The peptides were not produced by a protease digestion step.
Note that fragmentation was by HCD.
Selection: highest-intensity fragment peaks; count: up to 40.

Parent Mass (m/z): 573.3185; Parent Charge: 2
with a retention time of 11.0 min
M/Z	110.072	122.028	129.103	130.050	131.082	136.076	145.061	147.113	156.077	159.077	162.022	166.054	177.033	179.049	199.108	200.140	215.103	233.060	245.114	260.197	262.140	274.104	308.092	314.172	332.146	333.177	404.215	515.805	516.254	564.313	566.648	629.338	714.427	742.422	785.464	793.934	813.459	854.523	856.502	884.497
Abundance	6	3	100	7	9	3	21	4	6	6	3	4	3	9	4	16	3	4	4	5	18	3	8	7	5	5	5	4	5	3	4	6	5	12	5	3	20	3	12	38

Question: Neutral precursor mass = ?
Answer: From (m/z − 1.00728) × 2 we get 1144.622 Da.

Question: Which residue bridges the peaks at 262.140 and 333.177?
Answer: Observed difference: 71.037. Matching residue: alanine (A). Residue mass: 71.037.

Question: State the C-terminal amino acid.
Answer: Aspartate, i.e. D.

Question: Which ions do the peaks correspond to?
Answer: {"a2": 131.08, "b2": 159.08, "y2-NH3": 245.11, "y2": 262.14, "y3": 333.18, "y4": 404.22, "b5": 516.25, "parent-H2O++": 564.31, "b6": 629.34, "a7": 714.43, "b7": 742.42, "a8": 785.46, "b8": 813.46, "a9": 856.50, "b9": 884.50}

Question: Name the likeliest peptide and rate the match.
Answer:
* SASNRIIAAKD, 0.99

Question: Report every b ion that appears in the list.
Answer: b2, b5, b6, b7, b8 and b9.